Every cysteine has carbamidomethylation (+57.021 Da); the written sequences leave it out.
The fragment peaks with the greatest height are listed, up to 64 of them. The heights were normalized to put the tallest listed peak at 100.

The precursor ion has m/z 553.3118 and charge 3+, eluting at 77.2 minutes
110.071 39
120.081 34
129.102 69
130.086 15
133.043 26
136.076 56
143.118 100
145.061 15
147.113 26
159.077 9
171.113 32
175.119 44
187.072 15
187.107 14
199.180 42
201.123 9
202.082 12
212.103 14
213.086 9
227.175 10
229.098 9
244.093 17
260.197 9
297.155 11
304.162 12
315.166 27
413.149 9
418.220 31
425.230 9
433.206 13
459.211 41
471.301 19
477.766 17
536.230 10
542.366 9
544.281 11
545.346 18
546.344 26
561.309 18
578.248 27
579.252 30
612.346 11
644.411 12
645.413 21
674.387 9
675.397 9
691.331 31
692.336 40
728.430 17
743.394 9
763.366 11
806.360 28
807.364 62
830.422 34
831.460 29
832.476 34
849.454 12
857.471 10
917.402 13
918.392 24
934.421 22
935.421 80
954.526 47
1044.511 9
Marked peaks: 129.10 [y1-H2O], 130.09 [y1-NH3], 136.08 [imm(Y)], 147.11 [y1], 199.18 [a2], 227.18 [b2], 477.77 [y9++], 542.37 [y5], 728.43 [y7], 857.47 [y8], 954.53 [y9]
Best hit: LINSLYPEGQ[+0.9840]APVKK
Assignment confidence: 0.85
Formula: C76H124N18O23
Monoisotopic mass: 1656.9087 Da
Explained intensity: 21%
Backbone bonds with an ion: 6 of 14
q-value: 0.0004
Order taken from the database: N3-Y6, G9-Q10, A11-K14

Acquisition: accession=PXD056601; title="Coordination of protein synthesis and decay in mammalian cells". The sample under study is from Mus musculus. Digested with trypsin. Precursors were fragmented using HCD; instrument: Orbitrap Exploris 480.